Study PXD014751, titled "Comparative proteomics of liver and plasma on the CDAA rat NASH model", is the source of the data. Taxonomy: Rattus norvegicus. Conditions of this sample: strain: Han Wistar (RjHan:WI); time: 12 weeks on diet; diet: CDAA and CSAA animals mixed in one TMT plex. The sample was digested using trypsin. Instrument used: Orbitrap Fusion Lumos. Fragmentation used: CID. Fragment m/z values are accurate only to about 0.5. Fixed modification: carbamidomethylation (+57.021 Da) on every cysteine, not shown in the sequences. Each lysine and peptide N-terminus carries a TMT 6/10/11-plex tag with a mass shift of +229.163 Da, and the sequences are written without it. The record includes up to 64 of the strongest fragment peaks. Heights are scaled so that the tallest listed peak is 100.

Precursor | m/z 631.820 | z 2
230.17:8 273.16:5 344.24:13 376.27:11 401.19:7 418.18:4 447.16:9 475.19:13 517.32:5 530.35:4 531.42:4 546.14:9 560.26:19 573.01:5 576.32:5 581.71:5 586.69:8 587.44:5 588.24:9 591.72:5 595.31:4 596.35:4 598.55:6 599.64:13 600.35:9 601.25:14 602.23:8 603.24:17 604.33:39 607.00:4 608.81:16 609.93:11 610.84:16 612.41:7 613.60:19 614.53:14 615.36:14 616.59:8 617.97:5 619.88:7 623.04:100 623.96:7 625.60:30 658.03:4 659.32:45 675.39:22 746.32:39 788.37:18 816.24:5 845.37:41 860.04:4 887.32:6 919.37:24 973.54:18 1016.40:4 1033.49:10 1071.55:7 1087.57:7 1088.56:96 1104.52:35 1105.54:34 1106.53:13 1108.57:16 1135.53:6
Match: NMEAAVQDR (near certain)
Modifications: only the fixed ones | Elemental formula: C48[13C]4H88N15[15N]O18S | Theoretical neutral mass: 1261.6288 Da | Explained intensity: 53% | Specificity: one end was not made by the enzyme | Residues the ladder does not order: none
Annotation:
623.04 → prec-H2O^2
1088.56 → b_8
659.32 → y_6
845.37 → b_6
746.32 → b_5
604.33 → b_3
919.37 → y_8
675.39 → b_4
973.54 → b_7
788.37 → y_7
475.19 → b_2
344.24 → b_1
588.24 → y_5
447.16 → a_2
1071.55 → b_8-NH3
401.19 → y_3-NH3
517.32 → y_4
273.16 → y_2-NH3
576.32 → a_3
418.18 → y_3